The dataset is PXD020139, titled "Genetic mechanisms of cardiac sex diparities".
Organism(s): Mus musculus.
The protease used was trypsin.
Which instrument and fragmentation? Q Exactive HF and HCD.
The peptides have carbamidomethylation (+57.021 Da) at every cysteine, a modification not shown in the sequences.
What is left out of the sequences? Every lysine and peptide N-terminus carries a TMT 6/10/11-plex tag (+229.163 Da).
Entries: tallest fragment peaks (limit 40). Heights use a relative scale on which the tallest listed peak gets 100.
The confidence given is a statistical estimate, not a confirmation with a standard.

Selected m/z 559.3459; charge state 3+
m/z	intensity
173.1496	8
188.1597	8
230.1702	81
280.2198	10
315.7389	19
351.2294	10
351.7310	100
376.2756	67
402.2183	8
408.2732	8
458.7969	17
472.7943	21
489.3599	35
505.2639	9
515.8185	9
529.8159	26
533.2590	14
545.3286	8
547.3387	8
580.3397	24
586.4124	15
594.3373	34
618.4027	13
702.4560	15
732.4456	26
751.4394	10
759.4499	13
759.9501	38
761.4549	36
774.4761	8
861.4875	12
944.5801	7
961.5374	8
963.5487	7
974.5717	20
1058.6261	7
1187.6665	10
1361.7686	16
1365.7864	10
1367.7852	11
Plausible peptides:
* KDLENEIK - 99%
Modified residues: only the fixed ones
Molecular formula: C66[13C]12H133N14[15N]3O22
Matched intensity: 60%
Cleavages seen: 6 of 7
Species: Mus musculus
Precursor neutral mass: 1675.016 Da
Fragment matches:
230.1702	intact tag
351.7310	b2(2+)
376.2756	y1
408.2732	b3(2+)
472.7943	b4(2+)
489.3599	y2
529.8159	b5(2+)
594.3373	b6(2+)
618.4027	y3
702.4560	b2
732.4456	y4
861.4875	y5
944.5801	b4
974.5717	y6
1058.6261	b5
1187.6665	b6